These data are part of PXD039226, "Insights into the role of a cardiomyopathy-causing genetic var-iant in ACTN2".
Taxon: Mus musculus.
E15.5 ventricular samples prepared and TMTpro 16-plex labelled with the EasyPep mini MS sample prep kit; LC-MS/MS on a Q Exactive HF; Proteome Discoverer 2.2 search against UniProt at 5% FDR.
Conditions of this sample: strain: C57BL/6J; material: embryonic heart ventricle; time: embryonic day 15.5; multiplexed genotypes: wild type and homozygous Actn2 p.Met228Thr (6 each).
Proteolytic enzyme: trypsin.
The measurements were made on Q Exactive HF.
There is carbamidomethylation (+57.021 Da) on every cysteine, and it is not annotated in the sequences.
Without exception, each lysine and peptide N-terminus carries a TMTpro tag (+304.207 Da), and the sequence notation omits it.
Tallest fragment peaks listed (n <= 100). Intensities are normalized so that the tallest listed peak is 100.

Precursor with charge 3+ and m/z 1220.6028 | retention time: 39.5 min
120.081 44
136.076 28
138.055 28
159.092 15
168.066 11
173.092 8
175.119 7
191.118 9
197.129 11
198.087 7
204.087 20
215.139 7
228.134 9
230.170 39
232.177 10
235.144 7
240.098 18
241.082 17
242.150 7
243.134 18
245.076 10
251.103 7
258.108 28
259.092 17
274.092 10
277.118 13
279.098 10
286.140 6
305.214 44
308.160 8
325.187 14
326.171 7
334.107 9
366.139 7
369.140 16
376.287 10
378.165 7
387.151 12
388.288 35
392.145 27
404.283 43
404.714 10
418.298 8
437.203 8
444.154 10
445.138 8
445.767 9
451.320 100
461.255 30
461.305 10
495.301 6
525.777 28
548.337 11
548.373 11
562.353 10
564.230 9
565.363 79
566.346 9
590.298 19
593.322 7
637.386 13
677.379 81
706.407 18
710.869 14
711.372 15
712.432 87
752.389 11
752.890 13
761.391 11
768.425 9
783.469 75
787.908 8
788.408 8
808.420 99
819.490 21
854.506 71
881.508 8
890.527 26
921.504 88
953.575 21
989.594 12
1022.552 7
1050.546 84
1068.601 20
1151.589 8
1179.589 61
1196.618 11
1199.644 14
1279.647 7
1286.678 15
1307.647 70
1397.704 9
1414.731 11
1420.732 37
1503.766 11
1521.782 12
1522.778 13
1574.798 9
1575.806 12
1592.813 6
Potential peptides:
  VGTDMLEEQITAFEDYVQSMDVAAFNK	99%
PTMs: only the fixed ones
Formula: C149[13C]14H253N33[15N]4O53S2
Matched intensity: 72%
Bonds covered: 22 of 26
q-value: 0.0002
Observed mass: 3658.787 Da
Peak assignments: 451.320 [y(1)], 565.363 [y(2)], 712.432 [y(3)], 783.469 [y(4)], 854.506 [y(5)], 953.575 [y(6)], 1068.601 [y(7)], 1199.644 [y(8)], 1286.678 [y(9)], 1414.731 [y(10)], 404.283 [b(1)], 461.305 [b(2)], 562.353 [b(3)], 677.379 [b(4)], 808.420 [b(5)], 921.504 [b(6)], 1050.546 [b(7)], 1179.589 [b(8)], 1307.647 [b(9)], 1420.732 [b(10)], 1521.782 [b(11)], 1592.813 [b(12)], 548.337 [y(2)-NH3], 1397.704 [y(10)-NH3], 1503.766 [b(11)-H2O], 1574.798 [b(12)-H2O], 376.287 [a(1)], 1022.552 [a(7)], 1151.589 [a(8)], 1279.647 [a(9)], 173.092 [int. TA], 197.129 [int. IT-H2O], 215.139 [int. IT], 228.134 [int. VQ], 240.098 [int. EQ-H2O], 241.082 [int. EE-H2O], 242.150 [int. QI], 243.134 [int. LE], 245.076 [int. ED], 251.103 [int. DY-CO], 258.108 [int. EQ], 259.092 [int. EE], 277.118 [int. FE], 279.098 [int. DY], 286.140 [int. DVA], 334.107 [int. SMD], 369.140 [int. EEQ-H2O], 378.165 [int. DYV], 387.151 [int. EEQ], 392.145 [int. FED], 120.081 [imm(F)], 136.076 [imm(Y)], 305.214 [tag ion], 1522.778 [b(11) isotope], 1575.806 [b(12)-H2O isotope]